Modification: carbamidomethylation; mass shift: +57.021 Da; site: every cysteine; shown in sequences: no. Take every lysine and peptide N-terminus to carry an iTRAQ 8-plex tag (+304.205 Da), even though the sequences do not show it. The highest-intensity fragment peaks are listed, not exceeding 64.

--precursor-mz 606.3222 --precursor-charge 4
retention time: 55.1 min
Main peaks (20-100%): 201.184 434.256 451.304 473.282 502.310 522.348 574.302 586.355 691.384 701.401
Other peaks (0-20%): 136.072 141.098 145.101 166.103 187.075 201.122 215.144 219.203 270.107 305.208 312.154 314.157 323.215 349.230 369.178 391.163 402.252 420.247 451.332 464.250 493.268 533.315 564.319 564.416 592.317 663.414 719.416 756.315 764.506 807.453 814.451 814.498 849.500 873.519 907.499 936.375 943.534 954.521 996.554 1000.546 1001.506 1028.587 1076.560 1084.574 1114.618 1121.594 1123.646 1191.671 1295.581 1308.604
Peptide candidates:
1. EASVISMGTEIGELDLANIR: strong
PTMs: only the fixed ones; Elemental formula: C96[13C]7H176N27[15N]O36S; Cleavages seen: 8 of 19; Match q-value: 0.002; Neutral mass: 2421.260 Da; Stretches of unproven order: A2-S3, I5-I11, E13-L14, D15-L16, N18-R20
Interpreted peaks:
- 402.252: y3
- 434.256: b1
- 473.282: y4
- 564.319: a3
- 592.317: b3
- 691.384: b4
- 701.401: y6
- 943.534: y8
- 1000.546: y9

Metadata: Species: Arachis hypogaea. Experimental condition: run type: fraction series; material: shell; extract: high-pH reversed-phase peptide fraction; itraq channels: mixed treatment conditions. Proteolytic enzyme: trypsin. The peptides were measured on TripleTOF 5600.